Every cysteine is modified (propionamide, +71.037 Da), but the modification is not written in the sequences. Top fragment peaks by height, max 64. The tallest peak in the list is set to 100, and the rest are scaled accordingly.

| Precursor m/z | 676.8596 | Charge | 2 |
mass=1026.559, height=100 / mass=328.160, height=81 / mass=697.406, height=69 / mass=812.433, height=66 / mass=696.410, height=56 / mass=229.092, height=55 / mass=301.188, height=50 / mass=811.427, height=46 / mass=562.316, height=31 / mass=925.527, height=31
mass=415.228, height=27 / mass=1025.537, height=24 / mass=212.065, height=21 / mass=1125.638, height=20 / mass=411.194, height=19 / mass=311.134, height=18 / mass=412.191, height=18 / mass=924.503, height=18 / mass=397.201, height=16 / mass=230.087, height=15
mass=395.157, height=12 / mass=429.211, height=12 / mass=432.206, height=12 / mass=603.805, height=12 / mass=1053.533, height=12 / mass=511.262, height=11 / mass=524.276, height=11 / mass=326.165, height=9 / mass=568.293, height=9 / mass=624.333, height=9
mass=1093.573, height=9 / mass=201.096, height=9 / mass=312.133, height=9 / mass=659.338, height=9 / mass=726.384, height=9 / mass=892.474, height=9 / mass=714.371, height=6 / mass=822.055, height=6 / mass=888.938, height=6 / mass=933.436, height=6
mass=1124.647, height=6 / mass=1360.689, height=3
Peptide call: NNVTIDPLANPGK
Estimated probability: 99%
Chemical formula: C58H97N17O20
Matched intensity: 46%
Cleavages seen: 7 of 12
Marked peaks: b3 at 328.160 | y7 at 696.410 | b2 at 229.092 | y3 at 301.188 | y8 at 811.427 | y4 at 415.228 | b2-NH3 at 212.065 | b4-H2O at 411.194 | b3-NH3 at 311.134 | b4-NH3 at 412.191 | y9 at 924.503 | b4 at 429.211 | b5-H2O at 524.276 | a2 at 201.096 | y11 at 1124.647

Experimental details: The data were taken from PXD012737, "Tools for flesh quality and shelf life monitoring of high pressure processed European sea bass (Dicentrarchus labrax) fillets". The sample was obtained from Dicentrarchus labrax. The study tests how high pressure processing (600 MPa, 25 °C, 5 min) affects the quality and shelf life of European sea bass fillets stored at 2 °C, compared with unprocessed control fillets. Label-free SWATH-MS proteomics was run on pooled myofibrillar and sarcoplasmic protein extracts from control and processed fillets after short-term and long-term storage. Experimental condition: run type: pooled QC. The proteins had been digested by trypsin. Tandem mass spectra were obtained on TripleTOF 5600.